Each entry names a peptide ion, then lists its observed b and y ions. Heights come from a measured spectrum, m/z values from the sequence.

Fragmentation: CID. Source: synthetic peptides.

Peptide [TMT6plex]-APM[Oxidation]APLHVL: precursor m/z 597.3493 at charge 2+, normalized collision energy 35
	301.207 (20) = b1+
	368.229 (40) = y3+
	481.313 (20) = y4+
	482.268 (1000) = b7++
	531.802 (780) = b8++
	545.295 (10) = b3+
	578.366 (30) = y5+
	616.333 (60) = b4+
	826.469 (140) = b6+
	893.491 (20) = y8+
	963.528 (10) = b7+

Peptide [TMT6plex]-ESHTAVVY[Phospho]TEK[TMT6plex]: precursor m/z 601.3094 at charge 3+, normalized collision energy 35
	188.642 (20) = y1++
	292.156 (50) = b3++
	303.687 (20) = y3++
	342.679 (80) = b4++
	359.213 (130) = b1+
	376.276 (1000) = y1+
	378.198 (290) = b5++
	425.201 (20) = y4++
	427.732 (750) = b6++
	446.245 (70) = b2+
	474.736 (470) = y5++
	477.266 (300) = b7++
	505.318 (270) = y2+
	524.270 (280) = y6++
	559.788 (200) = y7++
	583.304 (900) = b3+
	606.366 (110) = y3+
	610.312 (20) = y8++
	649.305 (80) = b9++
	678.842 (60) = y9++
	684.351 (60) = b4+
	713.826 (160) = b10++
	722.358 (30) = y10++
	755.389 (180) = b5+
	849.396 (310) = y4+
	854.457 (230) = b6+
	948.464 (160) = y5+
	953.525 (10) = b7+
	1047.532 (90) = y6+
	1118.570 (20) = y7+

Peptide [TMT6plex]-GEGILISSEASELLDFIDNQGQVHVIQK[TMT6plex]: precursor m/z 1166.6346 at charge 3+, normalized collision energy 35
	376.276 (230) = y1+
	416.234 (110) = b2+
	427.276 (80) = y5++
	473.256 (120) = b3+
	476.811 (40) = y6++
	504.334 (390) = y2+
	540.840 (20) = y7++
	569.351 (100) = y8++
	586.340 (400) = b4+
	617.418 (890) = y3+
	633.380 (20) = y9++
	690.401 (540) = y10++
	699.424 (700) = b5+
	716.487 (460) = y4+
	747.915 (160) = y11++
	804.457 (80) = y12++
	812.508 (950) = b6+
	853.546 (1000) = y5+
	877.991 (640) = y13++
	899.540 (210) = b7+
	935.505 (140) = y14++
	952.614 (400) = y6+
	986.572 (70) = b8+
	992.047 (140) = y15++
	1048.589 (150) = y16++
	1080.673 (110) = y7+
	1113.110 (90) = y17++
	1115.615 (330) = b9+
	1137.694 (510) = y8+
	1156.626 (20) = y18++
	1186.652 (270) = b10+
	1192.145 (90) = y19++
	1256.666 (60) = y20++
	1265.753 (80) = y9+
	1273.684 (130) = b11+
	1300.182 (110) = y21++
	1343.698 (360) = y22++
	1379.796 (220) = y10+
	1391.708 (560) = b24++
	1400.240 (130) = y23++
	1402.726 (370) = b12+
	1441.243 (830) = b25++
	1456.782 (170) = y24++
	1494.823 (510) = y11+
	1497.785 (600) = b26++
	1515.810 (310) = b13+
	1541.835 (140) = y26++
	1561.814 (580) = b27++
	1606.356 (50) = y27++
	1607.907 (190) = y12+
	1628.894 (340) = b14+
	1743.921 (590) = b15+
	1754.975 (110) = y13+
	1870.002 (140) = y14+
	1890.990 (140) = b16+
	1983.086 (40) = y15+

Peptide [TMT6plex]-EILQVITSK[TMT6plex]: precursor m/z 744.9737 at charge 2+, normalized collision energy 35
	359.213 (580) = b1+
	376.276 (200) = y1+
	463.308 (330) = y2+
	472.297 (580) = b2+
	564.355 (740) = y3+
	585.381 (550) = b3+
	677.440 (1000) = y4+
	713.440 (920) = b4+
	776.508 (600) = y5+
	812.508 (830) = b5+
	904.567 (510) = y6+
	925.592 (480) = b6+
	1017.651 (560) = y7+
	1026.640 (180) = b7+
	1113.672 (50) = b8+
	1130.735 (300) = y8+

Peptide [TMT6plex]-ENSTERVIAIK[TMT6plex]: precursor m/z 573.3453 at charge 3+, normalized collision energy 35
	359.213 (145) = b1+
	376.276 (500) = y1+
	386.778 (65) = y5++
	464.829 (677) = y6++
	473.743 (1000) = b6++
	489.360 (371) = y2+
	523.277 (161) = b7++
	529.350 (97) = y7++
	560.397 (629) = y3+
	579.819 (16) = b8++
	579.874 (65) = y8++
	615.338 (177) = b9++
	623.390 (129) = y9++
	661.335 (145) = b4+
	671.880 (290) = b10++
	673.481 (371) = y4+
	680.411 (709) = y10++
	772.549 (629) = y5+
	790.378 (355) = b5+
	1342.753 (16) = b10+

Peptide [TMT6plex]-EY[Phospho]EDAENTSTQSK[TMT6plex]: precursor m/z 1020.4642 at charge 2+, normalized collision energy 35
	359.213 (50) = b1+
	376.276 (90) = y1+
	463.308 (150) = y2+
	591.366 (110) = y3+
	602.242 (60) = b2+
	692.414 (130) = y4+
	731.285 (130) = b3+
	779.446 (210) = y5+
	841.361 (10) = y12++
	846.312 (1000) = b4+
	880.494 (160) = y6+
	917.349 (150) = b5+
	994.537 (370) = y7+
	1046.392 (270) = b6+
	1123.579 (130) = y8+
	1160.435 (130) = b7+
	1194.616 (790) = y9+
	1261.482 (40) = b8+
	1309.643 (120) = y10+
	1348.514 (10) = b9+
	1438.686 (30) = y11+
	1577.621 (50) = b11+
	1664.653 (20) = b12+
	1681.716 (40) = y12+

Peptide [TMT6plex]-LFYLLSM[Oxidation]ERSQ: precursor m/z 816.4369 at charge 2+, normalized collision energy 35
	343.254 (600) = b1+
	390.210 (200) = y3+
	490.323 (600) = b2+
	653.386 (800) = b3+
	699.886 (600) = b9++
	743.402 (600) = b10++
	753.320 (600) = y6+
	766.470 (1000) = b4+
	866.404 (400) = y7+
	879.554 (1000) = b5+
	966.586 (400) = b6+
	979.488 (400) = y8+
	1142.551 (400) = y9+
	1242.664 (200) = b8+
	1289.620 (600) = y10+

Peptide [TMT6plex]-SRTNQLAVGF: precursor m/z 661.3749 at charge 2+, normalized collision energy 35
	223.108 (20) = y2+
	322.176 (20) = y3+
	408.730 (80) = b5++
	465.272 (210) = b6++
	473.303 (20) = b2+
	500.790 (1000) = b7++
	506.297 (10) = y5+
	550.325 (960) = b8++
	574.351 (20) = b3+
	578.835 (670) = b9++
	634.356 (10) = y6+
	688.394 (20) = b4+
	816.453 (50) = b5+
	929.537 (70) = b6+
	1000.574 (190) = b7+
	1099.642 (50) = b8+
	1156.664 (10) = b9+

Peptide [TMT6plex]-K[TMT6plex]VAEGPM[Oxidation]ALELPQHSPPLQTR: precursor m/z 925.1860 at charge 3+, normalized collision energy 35
	468.257 (56) = y8++
	580.812 (222) = y10++
	587.428 (56) = b1+
	594.347 (56) = b7++
	629.865 (222) = b8++
	637.354 (167) = y11++
	686.497 (278) = b2+
	711.415 (1000) = y6+
	750.928 (1000) = b10++
	798.447 (500) = y7+
	807.470 (1000) = b11++
	886.576 (167) = b4+
	935.506 (222) = y8+
	943.598 (56) = b5+
	944.491 (111) = y17++
	988.556 (278) = b14++
	1032.072 (667) = b15++
	1063.564 (56) = y9+
	1160.617 (889) = y10+
	1249.696 (56) = b19++
	1273.701 (167) = y11+
	1402.744 (111) = y12+
	1500.850 (167) = b10+
	1613.934 (222) = b11+

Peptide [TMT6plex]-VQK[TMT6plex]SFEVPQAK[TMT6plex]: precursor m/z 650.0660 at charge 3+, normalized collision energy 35
	329.239 (71) = b1+
	336.716 (167) = y4++
	376.276 (95) = y1+
	407.781 (48) = b3++
	447.313 (214) = y2+
	451.297 (48) = b4++
	457.297 (24) = b2+
	524.831 (167) = b5++
	575.371 (190) = y3+
	589.353 (905) = b6++
	638.887 (1000) = b7++
	672.424 (952) = y4+
	687.413 (71) = b8++
	746.450 (48) = y9++
	751.443 (95) = b9++
	771.493 (190) = y5+
	786.961 (48) = b10++
	810.480 (190) = y10++
	900.535 (48) = y6+
	901.587 (24) = b4+
	1047.604 (48) = y7+
	1048.656 (24) = b5+
	1177.698 (48) = b6+
	1276.767 (119) = b7+

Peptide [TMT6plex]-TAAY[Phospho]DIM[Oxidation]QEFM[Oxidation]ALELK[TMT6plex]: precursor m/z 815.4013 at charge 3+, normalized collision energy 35
	331.218 (24) = b1+
	366.247 (35) = y4++
	376.276 (1000) = y1+
	401.765 (24) = y5++
	402.255 (24) = b2+
	473.292 (153) = b3+
	475.283 (47) = y6++
	489.360 (729) = y2+
	548.817 (118) = y7++
	613.339 (118) = y8++
	618.402 (741) = y3+
	677.368 (294) = y9++
	716.322 (188) = b4+
	731.486 (329) = y4+
	750.886 (271) = y10++
	802.524 (165) = y5+
	807.428 (212) = y11++
	831.349 (59) = b5+
	864.941 (47) = y12++
	944.433 (235) = b6+
	949.559 (118) = y6+
	986.456 (47) = y13++
	1021.974 (35) = y14++
	1057.493 (24) = y15++
	1091.468 (271) = b7+
	1096.627 (82) = y7+
	1219.527 (71) = b8+
	1225.670 (35) = y8+
	1348.569 (153) = b9+
	1353.729 (24) = y9+
	1495.638 (82) = b10+
	1642.673 (35) = b11+

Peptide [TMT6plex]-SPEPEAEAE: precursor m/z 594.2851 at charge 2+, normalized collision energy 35
	219.098 (308) = y2+
	317.202 (38) = b1+
	348.140 (77) = y3+
	419.177 (77) = y4+
	543.298 (577) = b3+
	548.220 (115) = y5+
	645.273 (385) = y6+
	769.393 (308) = b5+
	774.315 (77) = y7+
	840.430 (385) = b6+
	871.368 (38) = y8+
	969.473 (1000) = b7+
	1040.510 (154) = b8+

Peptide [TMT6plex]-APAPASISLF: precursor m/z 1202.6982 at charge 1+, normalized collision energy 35
	398.260 (30) = b2+
	469.297 (250) = b3+
	479.286 (20) = y4+
	566.318 (20) = y5+
	637.356 (210) = y6+
	724.419 (400) = b6+
	734.408 (280) = y7+
	805.445 (20) = y8+
	837.503 (570) = b7+
	902.498 (640) = y9+
	924.535 (590) = b8+
	1037.619 (1000) = b9+

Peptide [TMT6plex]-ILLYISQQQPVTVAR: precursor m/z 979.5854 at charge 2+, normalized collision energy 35
	343.254 (310) = b1+
	345.224 (40) = y3+
	446.272 (90) = y4+
	456.338 (500) = b2+
	545.341 (20) = y5+
	569.422 (700) = b3+
	642.393 (600) = y6+
	732.486 (800) = b4+
	770.452 (260) = y7+
	845.570 (660) = b5+
	898.510 (270) = y8+
	932.602 (230) = b6+
	1026.569 (220) = y9+
	1060.660 (130) = b7+
	1113.601 (1000) = y10+
	1188.719 (250) = b8+
	1226.685 (650) = y11+
	1316.778 (520) = b9+
	1389.749 (840) = y12+
	1413.830 (10) = b10+
	1502.833 (420) = y13+
	1512.899 (100) = b11+
	1613.946 (60) = b12+
	1615.917 (530) = y14+
	1713.015 (30) = b13+
	1784.052 (70) = b14+